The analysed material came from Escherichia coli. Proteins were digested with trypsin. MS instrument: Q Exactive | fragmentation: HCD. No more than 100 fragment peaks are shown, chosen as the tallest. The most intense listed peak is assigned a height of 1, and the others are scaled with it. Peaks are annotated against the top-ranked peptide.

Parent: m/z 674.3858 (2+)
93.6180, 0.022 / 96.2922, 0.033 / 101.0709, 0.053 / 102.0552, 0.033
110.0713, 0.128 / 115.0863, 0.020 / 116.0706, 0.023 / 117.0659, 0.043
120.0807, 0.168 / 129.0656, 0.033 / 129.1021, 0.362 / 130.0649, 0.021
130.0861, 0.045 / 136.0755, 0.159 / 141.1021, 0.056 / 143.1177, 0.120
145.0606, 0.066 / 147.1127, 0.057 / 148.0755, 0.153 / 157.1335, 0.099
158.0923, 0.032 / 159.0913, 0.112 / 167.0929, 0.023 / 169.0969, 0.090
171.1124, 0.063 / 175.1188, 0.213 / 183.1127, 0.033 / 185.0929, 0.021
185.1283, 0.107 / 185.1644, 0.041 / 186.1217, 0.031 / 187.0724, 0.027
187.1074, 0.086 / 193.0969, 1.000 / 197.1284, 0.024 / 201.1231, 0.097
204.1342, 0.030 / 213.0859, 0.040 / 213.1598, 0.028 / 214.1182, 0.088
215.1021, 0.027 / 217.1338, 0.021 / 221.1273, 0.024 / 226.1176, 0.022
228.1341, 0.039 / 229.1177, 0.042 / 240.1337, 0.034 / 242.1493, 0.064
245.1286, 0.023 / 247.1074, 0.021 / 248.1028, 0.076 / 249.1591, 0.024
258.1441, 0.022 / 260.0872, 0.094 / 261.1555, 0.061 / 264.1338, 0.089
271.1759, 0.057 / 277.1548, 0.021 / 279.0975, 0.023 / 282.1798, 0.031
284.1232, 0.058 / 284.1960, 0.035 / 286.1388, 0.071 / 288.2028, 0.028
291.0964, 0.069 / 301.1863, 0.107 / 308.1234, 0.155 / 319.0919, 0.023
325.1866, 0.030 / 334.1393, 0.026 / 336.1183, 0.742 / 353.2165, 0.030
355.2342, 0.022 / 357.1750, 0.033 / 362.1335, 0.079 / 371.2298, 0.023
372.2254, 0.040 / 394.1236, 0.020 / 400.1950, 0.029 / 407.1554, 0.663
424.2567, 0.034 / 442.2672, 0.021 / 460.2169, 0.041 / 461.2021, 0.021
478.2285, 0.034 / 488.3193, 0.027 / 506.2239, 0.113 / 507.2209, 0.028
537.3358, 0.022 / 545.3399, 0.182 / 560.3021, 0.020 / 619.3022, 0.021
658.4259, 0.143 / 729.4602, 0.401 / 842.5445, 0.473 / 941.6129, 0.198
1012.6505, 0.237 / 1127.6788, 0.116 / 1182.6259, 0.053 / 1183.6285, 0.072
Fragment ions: 175.1188 (y1 +R) | 288.2028 (y2 +I) | 488.3193 (y4 +TV) | 545.3399 (y5 +G) | 658.4259 (y6 +L) | 729.4602 (y7 +A) | 842.5445 (y8 +I) | 941.6129 (y9 +V) | 1012.6505 (y10 +A) | 1127.6788 (y11 +D) | 336.1183 (b2 +[Carbamidomethyl]-YD) | 407.1554 (b3 +A) | 506.2239 (b4 +V) | 619.3022 (b5 +I) | 158.0923 (y1-17) | 271.1759 (y2-17) | 193.0969 (a1) | 308.1234 (a2) | 478.2285 (a4) | 143.1177 (AV-28 internal) | 157.1335 (IA-28 internal) | 171.1124 (AV internal) | 183.1127 (TV-18 internal) | 185.1283 (IA internal) | 185.1644 (VI-28 internal) | 187.0724 (DA internal) | 201.1231 (TV internal) | 213.1598 (VI internal) | 240.1337 (GTV-18 internal) | 242.1493 (ALG internal) | 258.1441 (GTV internal) | 284.1960 (AVI internal) | 286.1388 (DAV internal) | 355.2342 (AVIA internal) | 371.2298 (LGTV internal) | 136.0755 (Imm-Y)
Best hit: [Carbamidomethyl]-YDAVIALGTVIR
Conf.: 85%
Modified residues: carbamidomethylation on the N-terminus; Precursor error: +0.9 ppm; Matched intensity: 64%; Bonds covered: 10 of 11; Protein match: 6,7-dimethyl-8-ribityllumazine synthase (ribH, P61717); Neutral mass: 1346.757 Da; Residues the ladder does not order: T9-V10